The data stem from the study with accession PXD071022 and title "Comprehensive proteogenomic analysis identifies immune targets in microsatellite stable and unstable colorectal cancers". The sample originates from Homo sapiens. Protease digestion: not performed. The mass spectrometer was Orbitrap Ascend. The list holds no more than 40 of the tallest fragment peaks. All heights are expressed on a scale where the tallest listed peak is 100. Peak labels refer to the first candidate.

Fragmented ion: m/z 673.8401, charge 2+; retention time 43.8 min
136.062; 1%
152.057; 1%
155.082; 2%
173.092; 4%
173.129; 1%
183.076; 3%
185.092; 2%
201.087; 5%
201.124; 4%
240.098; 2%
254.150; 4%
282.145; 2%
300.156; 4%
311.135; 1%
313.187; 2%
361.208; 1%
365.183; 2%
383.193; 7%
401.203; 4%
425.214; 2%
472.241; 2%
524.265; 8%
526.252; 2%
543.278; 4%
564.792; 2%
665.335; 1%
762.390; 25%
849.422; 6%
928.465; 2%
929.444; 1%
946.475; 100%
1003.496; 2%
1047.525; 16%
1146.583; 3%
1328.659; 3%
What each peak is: 173.092 [a2]; 173.129 [internal-VT-CO]; 183.076 [b2-H2O]; 185.092 [internal-PS]; 201.087 [b2]; 201.124 [internal-VT]; 282.145 [b3-H2O]; 300.156 [b3]; 383.193 [b4-H2O]; 401.203 [b4]; 425.214 [y7 2+]; 524.265 [y9 2+]; 564.792 [y10-H2O 2+]; 665.335 [y5]; 762.390 [y6]; 849.422 [y7]; 928.465 [y8-H2O]; 929.444 [y8-NH3]; 946.475 [y8]; 1047.525 [y9]; 1146.583 [y10]
Peptide matches:
#1 EAVTPSPSFQQR [very strong]
Modified residues: none | Elemental formula: C58H91N17O20 | Calculated monoisotopic mass: 1345.6626 Da | Share of listed intensity explained: 87% | Cleavages seen: 6 of 11 | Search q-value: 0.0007 | From protein: DCC-interacting protein 13-alpha (APPL1, Q9UKG1) | Position in protein: 396-407 | Observed mass: 1345.666 Da | Residues whose order the peaks leave open: E1-A2, S8-R12